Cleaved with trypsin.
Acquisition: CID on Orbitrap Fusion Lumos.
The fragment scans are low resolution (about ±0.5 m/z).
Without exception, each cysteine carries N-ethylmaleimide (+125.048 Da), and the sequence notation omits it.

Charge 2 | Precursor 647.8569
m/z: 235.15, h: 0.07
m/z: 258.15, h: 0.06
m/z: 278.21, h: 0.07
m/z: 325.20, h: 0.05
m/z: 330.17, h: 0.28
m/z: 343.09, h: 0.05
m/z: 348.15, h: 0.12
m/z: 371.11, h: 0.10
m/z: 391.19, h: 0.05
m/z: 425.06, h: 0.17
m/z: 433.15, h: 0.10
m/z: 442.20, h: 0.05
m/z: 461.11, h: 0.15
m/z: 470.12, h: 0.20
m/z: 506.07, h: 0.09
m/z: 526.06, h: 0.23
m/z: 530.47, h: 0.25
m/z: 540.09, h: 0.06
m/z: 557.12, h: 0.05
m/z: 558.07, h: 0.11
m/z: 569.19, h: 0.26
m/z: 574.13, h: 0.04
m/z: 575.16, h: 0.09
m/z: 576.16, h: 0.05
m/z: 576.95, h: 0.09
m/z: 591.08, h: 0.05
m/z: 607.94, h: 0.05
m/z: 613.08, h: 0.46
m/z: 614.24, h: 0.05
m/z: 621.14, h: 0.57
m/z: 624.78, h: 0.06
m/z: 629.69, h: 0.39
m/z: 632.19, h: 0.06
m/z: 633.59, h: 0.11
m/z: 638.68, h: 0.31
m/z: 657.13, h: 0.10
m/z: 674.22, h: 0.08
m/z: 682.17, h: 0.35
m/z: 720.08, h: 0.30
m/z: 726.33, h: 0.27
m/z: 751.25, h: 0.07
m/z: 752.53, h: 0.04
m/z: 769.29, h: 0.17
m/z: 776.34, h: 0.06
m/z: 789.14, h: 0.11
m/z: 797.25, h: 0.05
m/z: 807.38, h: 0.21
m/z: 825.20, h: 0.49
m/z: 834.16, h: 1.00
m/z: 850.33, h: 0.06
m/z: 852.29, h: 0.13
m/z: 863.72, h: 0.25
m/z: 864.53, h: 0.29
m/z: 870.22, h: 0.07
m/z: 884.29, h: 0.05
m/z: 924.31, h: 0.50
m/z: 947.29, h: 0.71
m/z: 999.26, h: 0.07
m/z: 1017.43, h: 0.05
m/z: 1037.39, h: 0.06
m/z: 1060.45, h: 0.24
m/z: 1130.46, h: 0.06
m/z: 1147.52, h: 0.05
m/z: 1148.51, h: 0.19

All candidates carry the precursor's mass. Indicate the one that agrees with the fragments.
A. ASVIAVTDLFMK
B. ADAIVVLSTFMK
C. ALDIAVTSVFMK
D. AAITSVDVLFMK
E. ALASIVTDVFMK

Final answer: B, ADAIVVLSTFMK. Compare the matched b and y ions: 11 for A, 17 for B, 6 for C, 8 for D and 7 for E.

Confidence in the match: confident, 99%
Annotated peaks:
* 258.15 = b3
* 278.21 = y2
* 343.09 = a4
* 371.11 = b4
* 425.06 = y3
* 442.20 = a5
* 470.12 = b5
* 526.06 = y4
* 569.19 = b6
* 613.08 = y5
* 614.24 = y5 iso1
* 638.68 = p-18^2
* 682.17 = b7
* 726.33 = y6
* 751.25 = b8-18
* 769.29 = b8
* 807.38 = y7-18
* 825.20 = y7
* 852.29 = b9-18
* 870.22 = b9
* 924.31 = y8
* 999.26 = b10-18
* 1017.43 = b10
* 1037.39 = y9
* 1130.46 = b11-18
* 1148.51 = b11